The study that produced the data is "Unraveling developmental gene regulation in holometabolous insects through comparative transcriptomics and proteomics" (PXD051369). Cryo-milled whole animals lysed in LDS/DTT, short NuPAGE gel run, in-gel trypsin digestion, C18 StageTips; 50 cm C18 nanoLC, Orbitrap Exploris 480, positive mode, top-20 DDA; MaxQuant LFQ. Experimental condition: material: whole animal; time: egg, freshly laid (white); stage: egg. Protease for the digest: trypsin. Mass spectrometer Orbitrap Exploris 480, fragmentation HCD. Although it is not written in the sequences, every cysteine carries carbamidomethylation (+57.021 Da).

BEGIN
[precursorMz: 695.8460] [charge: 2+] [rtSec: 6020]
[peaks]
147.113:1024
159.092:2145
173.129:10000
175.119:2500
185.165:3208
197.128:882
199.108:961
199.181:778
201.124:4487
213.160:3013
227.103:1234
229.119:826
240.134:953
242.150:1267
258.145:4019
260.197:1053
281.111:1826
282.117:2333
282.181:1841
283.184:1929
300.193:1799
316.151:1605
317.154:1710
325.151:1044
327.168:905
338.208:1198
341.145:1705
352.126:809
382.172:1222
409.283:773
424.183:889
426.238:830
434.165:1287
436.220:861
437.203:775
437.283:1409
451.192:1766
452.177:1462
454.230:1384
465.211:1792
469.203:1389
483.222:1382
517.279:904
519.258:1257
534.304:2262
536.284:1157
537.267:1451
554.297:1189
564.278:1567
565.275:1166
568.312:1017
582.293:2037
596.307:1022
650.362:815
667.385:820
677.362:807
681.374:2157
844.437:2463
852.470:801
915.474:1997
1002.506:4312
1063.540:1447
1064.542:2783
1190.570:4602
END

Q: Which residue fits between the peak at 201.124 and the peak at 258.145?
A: Spacing 57.021 -> glycine (G), residue mass 57.021.

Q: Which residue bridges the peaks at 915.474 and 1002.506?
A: The gap is 87.032, which matches serine (S), residue mass 87.032.

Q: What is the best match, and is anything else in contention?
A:
* SIGMSAYFPYVR (confidence 99%)

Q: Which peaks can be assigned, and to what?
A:
a2	173.129
y1	175.119
b2	201.124
b3-H2O	240.134
b3	258.145
y4-NH3	517.279
y4	534.304
y5	681.374
y6	844.437
y7	915.474
y8	1002.506
y10	1190.570

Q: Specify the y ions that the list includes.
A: y1, y4, y5, y6, y7, y8 and y10.